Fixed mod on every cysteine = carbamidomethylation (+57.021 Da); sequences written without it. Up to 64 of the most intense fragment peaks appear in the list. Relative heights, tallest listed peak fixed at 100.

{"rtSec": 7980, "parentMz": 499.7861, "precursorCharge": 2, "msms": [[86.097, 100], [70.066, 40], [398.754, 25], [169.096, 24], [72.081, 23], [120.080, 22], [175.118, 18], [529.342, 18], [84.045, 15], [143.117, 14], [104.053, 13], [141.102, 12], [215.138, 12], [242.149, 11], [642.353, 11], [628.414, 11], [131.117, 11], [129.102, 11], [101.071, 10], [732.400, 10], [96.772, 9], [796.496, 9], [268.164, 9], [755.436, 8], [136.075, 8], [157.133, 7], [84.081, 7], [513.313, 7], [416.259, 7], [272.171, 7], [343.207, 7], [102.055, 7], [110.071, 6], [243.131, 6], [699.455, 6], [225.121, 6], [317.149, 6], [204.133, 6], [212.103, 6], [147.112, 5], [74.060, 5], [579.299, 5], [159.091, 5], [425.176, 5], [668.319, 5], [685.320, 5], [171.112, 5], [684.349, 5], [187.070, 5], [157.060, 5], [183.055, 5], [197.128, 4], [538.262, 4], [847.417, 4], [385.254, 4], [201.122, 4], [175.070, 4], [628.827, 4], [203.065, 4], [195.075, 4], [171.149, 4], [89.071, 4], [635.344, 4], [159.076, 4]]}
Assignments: y1 = 175.118, y4 = 416.259, y5 = 529.342, y6 = 628.414, y7 = 699.455, y8 = 796.496, y8++ = 398.754, b2 = 203.065, a2 = 175.070, internal PA-CO = 141.102, internal AV-CO = 143.117, internal PA = 169.096, internal AV = 171.112, internal ALG = 242.149, internal PAV = 268.164, immonium P = 70.066, immonium V = 72.081, immonium L/I = 86.097
Proposed sequence: SDPAVLALGR
Confidence: 0.99
Molecular formula: C43H75N13O14; Calculated mass: 997.5556 Da; Precursor error: +2.0 ppm; Explained intensity: 52%; Stretches of unproven order: S1-D2, A7-G9

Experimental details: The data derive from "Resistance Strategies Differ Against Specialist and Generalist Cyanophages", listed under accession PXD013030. Recorded for this sample: organism: Synechococcus; treatment: cyanophage infection. Cleavage enzyme: trypsin. Measured on Q Exactive (HCD).